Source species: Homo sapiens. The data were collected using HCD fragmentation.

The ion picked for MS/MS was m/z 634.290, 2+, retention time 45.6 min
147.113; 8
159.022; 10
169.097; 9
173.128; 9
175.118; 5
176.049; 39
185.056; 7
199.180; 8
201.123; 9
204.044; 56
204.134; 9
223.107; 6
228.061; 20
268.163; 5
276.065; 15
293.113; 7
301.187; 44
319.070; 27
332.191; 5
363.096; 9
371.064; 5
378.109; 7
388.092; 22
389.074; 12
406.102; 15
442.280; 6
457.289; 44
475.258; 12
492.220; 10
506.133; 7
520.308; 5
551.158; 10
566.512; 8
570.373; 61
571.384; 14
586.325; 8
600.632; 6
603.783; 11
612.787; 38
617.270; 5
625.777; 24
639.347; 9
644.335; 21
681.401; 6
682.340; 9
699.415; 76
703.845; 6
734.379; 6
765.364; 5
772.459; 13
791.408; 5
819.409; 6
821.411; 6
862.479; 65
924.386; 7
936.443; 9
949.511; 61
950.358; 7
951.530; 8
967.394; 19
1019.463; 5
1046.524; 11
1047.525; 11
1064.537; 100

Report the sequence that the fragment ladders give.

At charge 2+, a precursor m/z of 634.290 gives a neutral mass of 1266.565 Da.

y ladder from the C-terminus, baseline water + proton = 19.018:
y1 147.113: +128.095 = K
y2 204.134: +57.021 = G
y3 301.187: +97.053 = P
y4 457.289: +156.102 = R
y5 570.373: +113.084 = L/I
y6 699.415: +129.042 = E
y7 862.479: +163.064 = Y
y8 949.511: +87.032 = S
y9 1064.537: +115.026 = D
From the last y ion to the whole peptide (MH+): 203.04 = C(+57.02) with the terminal +43.01

b series, N-terminal end first, starting from the mass of a proton (1.007):
b1 204.044: +203.037 = C(+57.02) with the terminal +43.01
b2 319.070: +115.026 = D
b3 406.102: +87.032 = S
b 967.394: +561.292 = residues not identified by this step
Interval from the last b ion to the full peptide (MH+ less H2O): 282.17 = residues not identified by this step

The spectrum is assigned to [+43.0058]-C[+57.0215]DSYEIRPGK, calculated mass 1266.566 Da. Caveat: nothing in these steps tells L from I.

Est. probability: 99%
Ions assigned: y1+ = 147.113, a1+ = 176.049, b1+ = 204.044, y2+ = 204.134, int YE = 293.113, y3+ = 301.187, b2+ = 319.070, a3+ = 378.109, b3-H2O+ = 388.092, b3+ = 406.102, y4+ = 457.289, y8++ = 475.258, b4-H2O+ = 551.158, y5+ = 570.373, parent-NH3++ = 625.777, y6-H2O+ = 681.401, y6+ = 699.415, y7+ = 862.479, y8+ = 949.511, b7+ = 967.394, y9-H2O+ = 1046.524, y9-H2O+ isotope = 1047.525, y9+ = 1064.537